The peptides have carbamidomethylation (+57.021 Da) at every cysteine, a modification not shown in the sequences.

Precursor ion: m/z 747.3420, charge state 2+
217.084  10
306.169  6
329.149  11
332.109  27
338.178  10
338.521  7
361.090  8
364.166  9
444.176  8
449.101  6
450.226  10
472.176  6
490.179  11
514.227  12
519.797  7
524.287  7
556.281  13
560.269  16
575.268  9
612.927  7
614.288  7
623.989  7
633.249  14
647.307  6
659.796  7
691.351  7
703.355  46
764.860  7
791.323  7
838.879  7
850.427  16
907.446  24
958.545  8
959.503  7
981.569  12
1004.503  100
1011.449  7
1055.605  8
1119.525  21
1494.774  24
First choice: SASEDPGFFAFYR (prob. 99%)
Modifications: none
Formula: C70H92N16O21
Bonds covered: 7 of 12
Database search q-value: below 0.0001
Protein match: Protein HflC (hflC, Q57CB2)
Species: Brucella abortus
Neutral mass: 1492.669 Da
Peak annotations:
217.084  10 [int. SE]
306.169  6 [none]
329.149  11 [none]
332.109  27 [int. SED]
338.178  10 [y2]
338.521  7 [none]
361.090  8 [none]
364.166  9 [none]
444.176  8 [none]
449.101  6 [none]
450.226  10 [none]
472.176  6 [b5-H2O]
490.179  11 [b5]
514.227  12 [none]
519.797  7 [none]
524.287  7 [none]
556.281  13 [y4]
560.269  16 [y9++]
575.268  9 [none]
612.927  7 [none]
614.288  7 [none]
623.989  7 [none]
633.249  14 [none]
647.307  6 [none]
659.796  7 [y11-NH3++]
691.351  7 [none]
703.355  46 [y5]
764.860  7 [none]
791.323  7 [b8]
838.879  7 [none]
850.427  16 [y6]
907.446  24 [y7]
958.545  8 [none]
959.503  7 [none]
981.569  12 [none]
1004.503  100 [y8]
1011.449  7 [none]
1055.605  8 [none]
1119.525  21 [y9]
1494.774  24 [none]

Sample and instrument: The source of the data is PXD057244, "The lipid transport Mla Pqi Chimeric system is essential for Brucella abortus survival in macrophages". Sample: Brucella abortus. Sample details: material: cell lysate; extract: Strep-tag affinity pull-down of MpcA (MagStrep XT beads). Enzyme used for proteolysis: trypsin. MS used: timsTOF Pro.